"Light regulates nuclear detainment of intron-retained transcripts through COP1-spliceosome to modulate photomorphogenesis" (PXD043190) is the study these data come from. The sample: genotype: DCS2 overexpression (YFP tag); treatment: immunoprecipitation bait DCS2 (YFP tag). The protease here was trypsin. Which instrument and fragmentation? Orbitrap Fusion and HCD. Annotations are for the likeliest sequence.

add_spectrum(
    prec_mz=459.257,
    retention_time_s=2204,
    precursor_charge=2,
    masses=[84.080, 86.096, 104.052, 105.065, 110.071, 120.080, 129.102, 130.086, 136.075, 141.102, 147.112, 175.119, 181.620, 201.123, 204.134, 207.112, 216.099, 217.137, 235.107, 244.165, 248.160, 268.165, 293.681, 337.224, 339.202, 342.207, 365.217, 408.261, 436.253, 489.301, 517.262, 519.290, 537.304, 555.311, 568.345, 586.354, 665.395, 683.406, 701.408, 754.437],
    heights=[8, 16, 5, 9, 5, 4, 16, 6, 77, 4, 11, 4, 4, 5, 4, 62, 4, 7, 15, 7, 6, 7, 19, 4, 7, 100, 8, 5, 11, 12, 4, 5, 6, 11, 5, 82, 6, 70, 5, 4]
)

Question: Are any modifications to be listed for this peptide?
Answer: No, none to report.

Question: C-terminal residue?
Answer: Lysine, K.

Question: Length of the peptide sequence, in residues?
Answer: It has 9 residues.

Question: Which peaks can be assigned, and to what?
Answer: 147.11 is y1+ +K, 248.16 is y2+ +T, 489.30 is y5+ +GLA, 586.35 is y6+ +P, 293.68 is y6++, 683.41 is y7+ +P, 342.21 is y7++, 754.44 is y8+ +A, 235.11 is b2+ +YA, 129.10 is y1-H2O+, 130.09 is y1-NH3+, 568.35 is y6-H2O+, 665.40 is y7-H2O+, 207.11 is a2+, 268.17 is internal PGL, 339.20 is internal PGLA, 365.22 is internal PPGL, 436.25 is internal PPGLA, 537.30 is internal PPGLAT, 84.08 is K-NH3 immonium, 86.10 is L/I immonium, 136.08 is Y immonium

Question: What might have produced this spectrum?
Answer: YAPPGLATK [0.99]

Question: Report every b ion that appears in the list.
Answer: b2.

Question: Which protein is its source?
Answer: SIT4 phosphatase-associated family protein (At1g30470, F4I6B2), residues 223 to 231 (shared; other genes: 1).

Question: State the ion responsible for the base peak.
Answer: The identity of the m/z 342.207 peak is y7++: the last 7 residues (PPGLATK), charge 2+.